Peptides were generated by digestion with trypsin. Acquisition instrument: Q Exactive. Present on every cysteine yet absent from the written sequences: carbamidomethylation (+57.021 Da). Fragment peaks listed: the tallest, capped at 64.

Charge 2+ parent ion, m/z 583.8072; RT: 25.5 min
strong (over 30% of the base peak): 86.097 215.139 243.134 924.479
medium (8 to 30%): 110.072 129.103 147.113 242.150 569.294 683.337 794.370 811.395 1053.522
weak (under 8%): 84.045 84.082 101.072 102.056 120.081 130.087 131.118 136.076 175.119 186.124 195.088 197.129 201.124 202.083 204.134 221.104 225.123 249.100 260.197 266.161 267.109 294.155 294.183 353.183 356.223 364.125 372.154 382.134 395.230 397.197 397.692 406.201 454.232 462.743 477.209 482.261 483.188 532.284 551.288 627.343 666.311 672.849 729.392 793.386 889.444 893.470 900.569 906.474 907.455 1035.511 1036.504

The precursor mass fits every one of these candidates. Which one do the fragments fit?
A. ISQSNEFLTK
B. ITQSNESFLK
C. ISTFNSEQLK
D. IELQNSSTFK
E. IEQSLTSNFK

The answer is D.

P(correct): 99%
Fragment assignments: imm. E-H2O = 84.045, imm. K-NH3 = 84.082, imm. L/I = 86.097, imm. Q = 101.072, imm. E = 102.056, imm. F = 120.081, y1-H2O = 129.103, y1-NH3 = 130.087, y1 = 147.113, internal-NS = 202.083, a2 = 215.139, b2-H2O = 225.123, internal-LQ = 242.150, b2 = 243.134, y2 = 294.183, y3 = 395.230, y7-H2O^2+ = 397.197, y7-NH3^2+ = 397.692, y7^2+ = 406.201, y8-NH3^2+ = 454.232, y8^2+ = 462.743, y4 = 482.261, y5-H2O = 551.288, y5 = 569.294, y6-NH3 = 666.311, y6 = 683.337, y7-H2O = 793.386, y7-NH3 = 794.370, y7 = 811.395, y8-H2O = 906.474, y8-NH3 = 907.455, y8 = 924.479, y9-H2O = 1035.511, y9-NH3 = 1036.504, y9 = 1053.522